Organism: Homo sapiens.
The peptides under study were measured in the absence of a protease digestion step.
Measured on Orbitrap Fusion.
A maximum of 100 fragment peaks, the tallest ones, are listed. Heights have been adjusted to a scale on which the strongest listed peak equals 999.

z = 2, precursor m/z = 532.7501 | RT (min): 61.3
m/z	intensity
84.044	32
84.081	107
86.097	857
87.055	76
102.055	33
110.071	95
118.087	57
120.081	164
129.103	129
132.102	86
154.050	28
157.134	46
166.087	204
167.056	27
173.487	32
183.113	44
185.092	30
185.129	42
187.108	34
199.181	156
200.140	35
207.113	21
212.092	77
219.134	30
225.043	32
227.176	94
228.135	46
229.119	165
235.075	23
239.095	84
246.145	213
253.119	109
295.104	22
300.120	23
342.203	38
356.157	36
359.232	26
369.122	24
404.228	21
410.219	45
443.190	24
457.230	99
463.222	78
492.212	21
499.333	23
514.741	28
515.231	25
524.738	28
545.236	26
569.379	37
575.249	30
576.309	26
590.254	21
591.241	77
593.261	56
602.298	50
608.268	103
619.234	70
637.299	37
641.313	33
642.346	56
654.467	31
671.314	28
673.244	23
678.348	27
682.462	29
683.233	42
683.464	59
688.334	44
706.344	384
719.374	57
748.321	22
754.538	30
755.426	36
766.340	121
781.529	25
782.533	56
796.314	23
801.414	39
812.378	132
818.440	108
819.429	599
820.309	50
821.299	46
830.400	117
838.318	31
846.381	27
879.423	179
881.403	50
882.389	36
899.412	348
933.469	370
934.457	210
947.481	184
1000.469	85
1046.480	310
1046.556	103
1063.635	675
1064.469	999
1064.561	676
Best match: IIDDPSGNSF
Confidence in the match: very high, 99%
Elemental formula: C46H69N11O18 | Calculated mass: 1063.4822 Da | Mass error: +3.2 ppm | Matched intensity: 26% | Bonds covered: 6 of 9 | Protein match: Zinc finger protein ZPR1 (ZPR1, O75312) | Protein's organism: Homo sapiens
Peaks accounted for: 166.087: y1, 253.119: y2, 608.268: y6, 838.318: y8, 227.176: b2, 342.203: b3, 457.230: b4, 641.313: b6, 812.378: b8, 899.412: b9, 590.254: y6-H2O, 591.241: y6-NH3, 820.309: y8-H2O, 821.299: y8-NH3, 881.403: b9-H2O, 882.389: b9-NH3, 199.181: a2, 300.120: internal DPS, 356.157: internal PSGN, 443.190: internal PSGNS, 86.097: imm L/I, 87.055: imm N, 120.081: imm F